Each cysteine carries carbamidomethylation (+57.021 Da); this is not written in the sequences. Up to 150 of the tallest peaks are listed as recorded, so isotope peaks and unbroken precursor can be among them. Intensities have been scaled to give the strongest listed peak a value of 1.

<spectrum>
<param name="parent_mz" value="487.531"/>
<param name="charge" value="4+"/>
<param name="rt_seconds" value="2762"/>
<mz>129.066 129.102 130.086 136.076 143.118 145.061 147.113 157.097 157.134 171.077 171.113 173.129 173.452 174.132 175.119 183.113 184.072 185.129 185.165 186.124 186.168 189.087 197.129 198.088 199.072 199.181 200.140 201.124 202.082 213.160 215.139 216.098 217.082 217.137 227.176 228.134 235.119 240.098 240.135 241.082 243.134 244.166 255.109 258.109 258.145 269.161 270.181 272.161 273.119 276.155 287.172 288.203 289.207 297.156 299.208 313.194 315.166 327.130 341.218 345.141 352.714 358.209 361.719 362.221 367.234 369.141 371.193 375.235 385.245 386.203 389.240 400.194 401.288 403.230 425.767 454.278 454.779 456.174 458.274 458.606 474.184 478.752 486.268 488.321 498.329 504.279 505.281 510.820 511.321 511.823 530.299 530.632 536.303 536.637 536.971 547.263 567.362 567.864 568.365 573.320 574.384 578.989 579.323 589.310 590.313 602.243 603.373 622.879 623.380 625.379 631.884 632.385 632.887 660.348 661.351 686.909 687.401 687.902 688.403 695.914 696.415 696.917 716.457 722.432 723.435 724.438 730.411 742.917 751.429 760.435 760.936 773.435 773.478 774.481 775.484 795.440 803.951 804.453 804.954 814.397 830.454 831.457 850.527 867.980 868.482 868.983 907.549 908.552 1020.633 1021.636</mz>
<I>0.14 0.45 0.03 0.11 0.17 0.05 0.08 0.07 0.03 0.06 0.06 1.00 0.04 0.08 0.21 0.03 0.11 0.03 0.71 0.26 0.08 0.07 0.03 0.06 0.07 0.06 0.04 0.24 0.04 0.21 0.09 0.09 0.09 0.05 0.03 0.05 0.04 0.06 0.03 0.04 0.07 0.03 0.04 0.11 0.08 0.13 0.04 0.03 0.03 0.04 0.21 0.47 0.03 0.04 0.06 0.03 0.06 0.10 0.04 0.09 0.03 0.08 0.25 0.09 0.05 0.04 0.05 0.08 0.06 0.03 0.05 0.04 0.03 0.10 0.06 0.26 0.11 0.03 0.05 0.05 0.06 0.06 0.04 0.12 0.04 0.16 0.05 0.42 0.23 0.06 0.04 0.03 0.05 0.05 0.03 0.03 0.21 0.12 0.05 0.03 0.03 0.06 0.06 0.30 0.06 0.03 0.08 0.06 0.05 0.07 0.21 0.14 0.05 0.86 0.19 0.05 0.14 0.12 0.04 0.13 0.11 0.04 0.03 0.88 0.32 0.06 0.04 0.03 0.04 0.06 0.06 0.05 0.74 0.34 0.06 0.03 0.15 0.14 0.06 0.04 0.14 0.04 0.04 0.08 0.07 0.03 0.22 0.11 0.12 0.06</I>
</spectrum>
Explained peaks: y1 +R at 175.119 | y2 +I at 288.203 | y3 +I at 401.288 | y5 +HS at 625.379 | y5²⁺ at 313.194 | y6 +P at 722.432 | y6²⁺ at 361.719 | y7 +K at 850.527 | y7²⁺ at 425.767 | y8 +G at 907.549 | y8²⁺ at 454.278 | y9 +L at 1020.633 | y9²⁺ at 510.820 | y10²⁺ +I at 567.362 | y11²⁺ +E at 631.884 | y12²⁺ +Q at 695.914 | y13²⁺ +E at 760.435 | y14²⁺ +S at 803.951 | y14³⁺ at 536.303 | y16²⁺ +GA at 867.980 | y16³⁺ at 578.989 | b2 +IV at 213.160 | b3 +G at 270.181 | b4 +A at 341.218 | b8 at 814.397 | b16²⁺ at 830.454 | y6-H2O²⁺ at 352.714 | y11-H2O²⁺ at 622.879 | y12-H2O²⁺ at 686.909 | y12-NH3²⁺ at 687.401 | y13-H2O²⁺ at 751.429 | y14-NH3²⁺ at 795.440 | a2 at 185.165 | int. GA at 129.066 | int. VG-CO at 129.102 | int. LG-CO at 143.118 | int. VG at 157.097 | int. LG at 171.113 | int. SI-CO at 173.129 | int. SI-H2O at 183.113 | int. GK at 186.124 | int. SE-CO at 189.087 | int. GAS-H2O at 198.088 | int. SE-H2O at 199.072 | int. IL-CO at 199.181 | int. SI at 201.124 | int. EI-CO at 215.139 | int. GAS at 216.098 | int. SE at 217.082 | int. IL at 227.176 | int. VGA at 228.134 | int. PH at 235.119 | int. EQ-H2O at 240.098 | int. EI at 243.134 | int. EQ at 258.109 | int. LGK at 299.208 | int. SEQ-H2O at 327.130 | int. SEQ at 345.141 | int. QEI at 371.193 | int. SEQE at 474.184 | int. SI-CO iso1 at 174.132 | a2 iso1 at 186.168 | y2 iso1 at 289.207 | y6²⁺ iso1 at 362.221 | y8²⁺ iso1 at 454.779 | y9²⁺ iso1 at 511.321 | y9²⁺ iso2 at 511.823 | y14³⁺ iso1 at 536.637 | y14³⁺ iso2 at 536.971 | y10²⁺ iso1 at 567.864 | y10²⁺ iso2 at 568.365 | y16³⁺ iso1 at 579.323 | y11-H2O²⁺ iso1 at 623.380 | y11²⁺ iso1 at 632.385 | y11²⁺ iso2 at 632.887 | y12-NH3²⁺ iso1 at 687.902 | y12-NH3²⁺ iso2 at 688.403 | y12²⁺ iso1 at 696.415 | y12²⁺ iso2 at 696.917 | y6 iso1 at 723.435 | y6 iso2 at 724.438 | y13²⁺ iso1 at 760.936 | y14²⁺ iso1 at 804.453 | y14²⁺ iso2 at 804.954 | y16²⁺ iso1 at 868.482 | y16²⁺ iso2 at 868.983 | y8 iso1 at 908.552 | y9 iso1 at 1021.636
Sequence: IVGASEQEILGKPHSIIR
Certainty: 98%
Runners-up: none
Modifications: none
Molecular formula: C86H147N25O26
Bond coverage: 15 of 17
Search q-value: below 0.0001
Source protein: Signal transduction protein CetB-like (SMUL_0219, A0AA86AL69)
Protein positions: 39-56
Order taken from the database: I1-V2, H14-S15
Probable co-eluting peptide: GSGIAWDIR (2+), giving b2 at 145.061 | b3 at 202.082 | b4 at 315.166 | b5 at 386.203 | y3 at 403.230 | y4 at 589.310 | y5 at 660.348 | y6 at 773.435

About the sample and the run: Organisms in this study: Sulfurospirillum multivorans and Sulfurospirillum cavolei NBRC 109482. Sample conditions: material: cells; extract: crude extract, short SDS gel cleanup. Proteolysis was carried out with trypsin. Spectra were acquired by HCD fragmentation; the instrument was Orbitrap Fusion.